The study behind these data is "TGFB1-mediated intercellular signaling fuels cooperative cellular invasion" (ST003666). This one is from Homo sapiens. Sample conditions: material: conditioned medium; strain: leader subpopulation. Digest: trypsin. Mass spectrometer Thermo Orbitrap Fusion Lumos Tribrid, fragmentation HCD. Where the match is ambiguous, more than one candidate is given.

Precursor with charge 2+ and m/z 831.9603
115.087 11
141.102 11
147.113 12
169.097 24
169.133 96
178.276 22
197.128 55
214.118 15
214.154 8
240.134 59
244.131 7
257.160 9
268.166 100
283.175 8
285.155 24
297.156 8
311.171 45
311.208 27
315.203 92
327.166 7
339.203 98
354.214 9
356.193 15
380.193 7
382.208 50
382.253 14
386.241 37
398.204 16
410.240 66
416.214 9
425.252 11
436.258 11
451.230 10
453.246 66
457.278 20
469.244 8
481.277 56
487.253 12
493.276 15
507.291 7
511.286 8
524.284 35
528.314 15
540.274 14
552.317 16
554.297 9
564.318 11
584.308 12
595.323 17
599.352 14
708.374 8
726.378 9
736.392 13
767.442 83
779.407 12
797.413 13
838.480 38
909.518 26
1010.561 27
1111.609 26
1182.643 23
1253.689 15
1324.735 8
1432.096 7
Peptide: AAPVAAATTAAPAAAAAPAK (confidence 99%)
Elemental formula: C73H123N21O23 | Mass error: -2.4 ppm | Protein match: Large ribosomal subunit protein uL10 (RPLP0, P05388) | Measured neutral mass: 1661.906 Da | Order taken from the database: A1-P3, P12-A13, P18-A19
Ion assignments:
| m/z | ion |
|---|---|
| 268.166 | APV internal |
| 339.203 | b4 |
| 169.133 | PV-28 internal |
| 315.203 | y3 |
| 767.442 | y9 |
| 453.246 | PAAAAA internal |
| 410.240 | b5 |
| 240.134 | b3 |
| 481.277 | b6 |
| 197.128 | PV internal |
| 382.208 | PAAAA internal |
| 311.171 | AAPA internal |
| 838.480 | y10 |
| 386.241 | y4 |
| 311.208 | a4 |
| 1010.561 | y12 |
| 1111.609 | y13 |
| 909.518 | y11 |
| 285.155 | AAAA internal |
| 169.097 | AP internal |
| 1182.643 | y14 |
| 457.278 | y5 |
| 552.317 | b7 |
| 214.118 | AAA internal |
| 528.314 | y6 |
| 1253.689 | y15 |
| 599.352 | y7 |
| 147.113 | y1 |
| 141.102 | AP-28 internal |
| 115.087 | a2 |
| 1324.735 | y16 |
| 511.286 | y6-17 |
| 244.131 | AAT internal |